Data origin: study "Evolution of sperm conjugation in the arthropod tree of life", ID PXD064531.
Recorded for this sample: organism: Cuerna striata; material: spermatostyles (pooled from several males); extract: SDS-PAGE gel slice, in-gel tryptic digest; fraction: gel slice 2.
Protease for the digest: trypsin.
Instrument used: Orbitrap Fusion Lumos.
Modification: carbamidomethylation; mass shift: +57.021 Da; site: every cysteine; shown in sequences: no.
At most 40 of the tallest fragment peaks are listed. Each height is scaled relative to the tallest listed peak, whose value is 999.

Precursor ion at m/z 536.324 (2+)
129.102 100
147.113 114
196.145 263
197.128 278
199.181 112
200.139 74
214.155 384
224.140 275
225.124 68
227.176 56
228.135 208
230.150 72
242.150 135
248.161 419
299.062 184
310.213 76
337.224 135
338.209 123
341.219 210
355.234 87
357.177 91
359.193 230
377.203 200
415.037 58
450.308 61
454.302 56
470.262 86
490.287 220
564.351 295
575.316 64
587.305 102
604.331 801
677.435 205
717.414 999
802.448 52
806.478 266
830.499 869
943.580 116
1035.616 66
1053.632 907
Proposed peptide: QLIINIETK
Reliability: very strong
Modifications: none
Chemical formula: C48H86N12O15
Calculated mass: 1070.6336 Da
Matched intensity: 79%
Cleavages seen: 8 of 8
Residues the ladder does not order: none
Marked peaks:
- 129.102: y1-H2O
- 147.113: y1
- 199.181: int LI-CO
- 200.139: int IN-CO
- 214.155: a2
- 224.140: b2-H2O
- 225.124: b2-NH3
- 227.176: int LI
- 228.135: int IN
- 230.150: y2-H2O
- 242.150: b2
- 248.161: y2
- 337.224: b3-H2O
- 338.209: b3-NH3
- 341.219: int IIN
- 355.234: b3
- 357.177: int NIE
- 359.193: y3-H2O
- 377.203: y3
- 450.308: b4-H2O
- 454.302: int LIIN
- 470.262: int INIE
- 490.287: y4
- 564.351: b5-H2O
- 587.305: y5-NH3
- 604.331: y5
- 677.435: b6-H2O
- 717.414: y6
- 806.478: b7-H2O
- 830.499: y7
- 943.580: y8